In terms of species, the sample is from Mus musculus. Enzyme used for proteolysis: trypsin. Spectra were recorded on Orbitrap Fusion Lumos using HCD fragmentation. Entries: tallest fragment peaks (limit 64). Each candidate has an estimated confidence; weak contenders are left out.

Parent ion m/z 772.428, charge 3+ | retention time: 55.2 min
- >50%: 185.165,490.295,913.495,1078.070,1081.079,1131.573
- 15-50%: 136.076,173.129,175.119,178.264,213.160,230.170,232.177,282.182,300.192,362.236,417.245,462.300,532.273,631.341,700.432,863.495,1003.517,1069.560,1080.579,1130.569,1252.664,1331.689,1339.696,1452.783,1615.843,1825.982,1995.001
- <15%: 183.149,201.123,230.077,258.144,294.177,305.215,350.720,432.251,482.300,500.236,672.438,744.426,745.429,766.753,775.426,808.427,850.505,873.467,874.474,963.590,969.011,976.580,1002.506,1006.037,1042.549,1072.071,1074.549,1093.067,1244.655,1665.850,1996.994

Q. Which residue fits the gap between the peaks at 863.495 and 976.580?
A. A residue mass of 113.084, that of leucine or isoleucine (L/I), matches the observed gap of 113.085.

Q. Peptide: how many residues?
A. 14 residues in total.

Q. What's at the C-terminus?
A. Arginine, symbol R.

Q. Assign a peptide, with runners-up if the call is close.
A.
- (+304.21)-GQPLYLSC(+57.02)ELNK(+304.21)ER (confidence 99%)

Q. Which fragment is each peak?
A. imm(Y) 136.076, y1 175.119, tag ion 305.215, b1 362.236, y4-NH3++ 417.245, a2 462.300, y5++ 482.300, b2 490.295, a4 672.438, b4 700.432, precursor-NH3+++ 766.753, y10++ 808.427, y4 850.505, b5 863.495, y12++ 913.495, y5 963.590, y13-NH3++ 969.011, b6 976.580, y7 1252.664, y8 1339.696, y9 1452.783, y10 1615.843, y12 1825.982

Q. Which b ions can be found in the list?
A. b1, b2, b4, b5 and b6.

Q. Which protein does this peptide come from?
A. Titin (Ttn, A2ASS6), residues 13016 to 13029.

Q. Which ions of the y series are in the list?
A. y1, y4, y5, y7, y8, y9, y10 and y12.